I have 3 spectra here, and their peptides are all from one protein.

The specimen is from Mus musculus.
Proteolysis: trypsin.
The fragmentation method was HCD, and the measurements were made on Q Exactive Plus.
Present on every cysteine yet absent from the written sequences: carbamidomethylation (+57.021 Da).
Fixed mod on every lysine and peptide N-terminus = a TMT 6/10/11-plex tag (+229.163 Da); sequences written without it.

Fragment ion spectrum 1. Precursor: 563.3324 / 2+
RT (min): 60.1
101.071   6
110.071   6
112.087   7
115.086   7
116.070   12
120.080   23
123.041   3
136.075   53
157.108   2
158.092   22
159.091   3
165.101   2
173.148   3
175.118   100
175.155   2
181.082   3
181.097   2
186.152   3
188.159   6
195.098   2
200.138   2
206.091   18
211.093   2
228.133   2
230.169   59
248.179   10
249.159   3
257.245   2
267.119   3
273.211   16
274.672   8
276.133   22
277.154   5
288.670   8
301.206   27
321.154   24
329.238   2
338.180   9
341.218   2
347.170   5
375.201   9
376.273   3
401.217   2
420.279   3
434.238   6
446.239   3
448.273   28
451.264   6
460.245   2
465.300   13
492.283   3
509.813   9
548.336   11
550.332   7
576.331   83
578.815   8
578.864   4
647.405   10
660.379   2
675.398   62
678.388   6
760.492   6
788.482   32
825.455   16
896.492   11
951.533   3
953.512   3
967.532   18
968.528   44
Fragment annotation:
101.07 → imm. Q
112.09 → imm. R-NH3
120.08 → imm. F
136.08 → imm. Y
157.11 → y1-H2O
158.09 → y1-NH3
175.12 → y1
200.14 → internal QV-CO
228.13 → internal QV
230.17 → tag ion
249.16 → internal LY-CO
273.21 → a1
276.13 → internal FQ
277.15 → internal LY
301.21 → b1
321.15 → y2-NH3
338.18 → y2
341.22 → internal QVL
375.20 → internal FQV
420.28 → a2
434.24 → y3-NH3
448.27 → b2
451.26 → y3
548.34 → a3
550.33 → y4
576.33 → b3
647.41 → a4
675.40 → b4
678.39 → y5
760.49 → a5
788.48 → b5
825.46 → y6
Proposed peptide: AFQVLYR
Posterior probability: 99%

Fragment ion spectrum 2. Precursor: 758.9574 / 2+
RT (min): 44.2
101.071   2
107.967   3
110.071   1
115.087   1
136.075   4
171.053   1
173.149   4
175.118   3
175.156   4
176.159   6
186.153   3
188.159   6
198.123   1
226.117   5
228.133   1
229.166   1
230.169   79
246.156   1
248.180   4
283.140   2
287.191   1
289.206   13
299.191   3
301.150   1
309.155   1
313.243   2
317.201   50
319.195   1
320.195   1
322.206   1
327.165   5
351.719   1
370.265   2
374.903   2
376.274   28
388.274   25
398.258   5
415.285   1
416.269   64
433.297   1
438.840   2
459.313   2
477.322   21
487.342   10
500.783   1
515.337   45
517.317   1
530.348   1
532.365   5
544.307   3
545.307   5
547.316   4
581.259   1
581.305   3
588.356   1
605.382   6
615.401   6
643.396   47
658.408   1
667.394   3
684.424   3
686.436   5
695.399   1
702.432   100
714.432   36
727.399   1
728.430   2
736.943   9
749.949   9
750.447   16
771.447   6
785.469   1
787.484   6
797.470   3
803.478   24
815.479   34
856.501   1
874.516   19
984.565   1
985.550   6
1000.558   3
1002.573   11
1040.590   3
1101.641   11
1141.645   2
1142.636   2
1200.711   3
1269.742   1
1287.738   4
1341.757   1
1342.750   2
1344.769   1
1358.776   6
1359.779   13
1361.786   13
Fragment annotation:
101.07 → imm. Q
198.12 → internal PQ-CO
226.12 → internal PQ
228.13 → internal VQ
230.17 → tag ion
283.14 → internal QAT-H2O
289.21 → a1
301.15 → internal QAT
309.16 → internal TPQ-H2O
317.20 → b1
327.17 → internal TPQ
376.27 → y1
388.27 → a2
398.26 → b2-H2O
416.27 → b2
459.31 → y2-H2O
477.32 → y2
487.34 → a3
515.34 → b3
588.36 → y3-NH3
605.38 → y3
615.40 → a4
643.40 → b4
684.42 → y4-H2O
686.44 → a5
702.43 → y4
714.43 → b5
749.95 → p-H2O^2
750.45 → p-NH3^2
785.47 → y5-H2O
787.48 → a6
797.47 → b6-H2O
803.48 → y5
815.48 → b6
856.50 → y6-H2O
874.52 → y6
984.57 → y7-H2O
985.55 → y7-NH3
1002.57 → y7
1040.59 → b8
1101.64 → y8
1141.65 → b9
1200.71 → y9
Proposed peptide: SVVQATPQTK
Posterior probability: 99%

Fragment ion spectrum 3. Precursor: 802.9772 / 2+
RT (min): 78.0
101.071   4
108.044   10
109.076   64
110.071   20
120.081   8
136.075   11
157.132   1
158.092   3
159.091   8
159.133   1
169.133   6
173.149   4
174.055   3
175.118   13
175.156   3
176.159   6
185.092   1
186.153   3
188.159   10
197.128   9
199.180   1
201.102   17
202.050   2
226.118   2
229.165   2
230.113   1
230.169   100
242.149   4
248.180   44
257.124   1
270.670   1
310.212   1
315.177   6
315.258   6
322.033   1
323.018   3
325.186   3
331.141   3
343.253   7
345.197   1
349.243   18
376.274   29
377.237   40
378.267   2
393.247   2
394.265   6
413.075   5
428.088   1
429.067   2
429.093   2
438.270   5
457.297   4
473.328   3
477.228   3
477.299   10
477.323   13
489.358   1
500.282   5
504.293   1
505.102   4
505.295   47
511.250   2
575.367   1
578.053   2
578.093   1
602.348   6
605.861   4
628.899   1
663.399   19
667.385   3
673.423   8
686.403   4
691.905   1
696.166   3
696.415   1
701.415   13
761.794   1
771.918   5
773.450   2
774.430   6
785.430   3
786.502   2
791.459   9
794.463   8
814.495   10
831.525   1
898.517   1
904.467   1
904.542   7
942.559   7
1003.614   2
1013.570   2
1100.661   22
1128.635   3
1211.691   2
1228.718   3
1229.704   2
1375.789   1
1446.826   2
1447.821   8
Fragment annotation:
101.07 → imm. Q
120.08 → imm. F
159.09 → imm. W
230.17 → tag ion
310.21 → internal PVL
325.19 → internal QPV
349.24 → a1
376.27 → y1
377.24 → b1
438.27 → internal QPVL
477.30 → a2
477.32 → y2
505.30 → b2
602.35 → b3
605.86 → y8-H2O^2
663.40 → y3
673.42 → a4
701.42 → b4
773.45 → y4-H2O
774.43 → y4-NH3
786.50 → a5
791.46 → y4
794.46 → p-NH3^2
814.50 → b5
904.54 → y5
942.56 → b6
1003.61 → y6
1100.66 → y7
1128.64 → b7
1228.72 → y8
Proposed peptide: FQPVLQWTK
Posterior probability: 99%

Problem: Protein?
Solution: MHC class II regulatory factor RFX1 (Rfx1, P48377).

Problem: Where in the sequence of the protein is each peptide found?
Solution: SVVQATPQTK (240-249), AFQVLYR (591-597), FQPVLQWTK (657-665).

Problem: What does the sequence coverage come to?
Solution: covered=26; length=963 residues; coverage=3%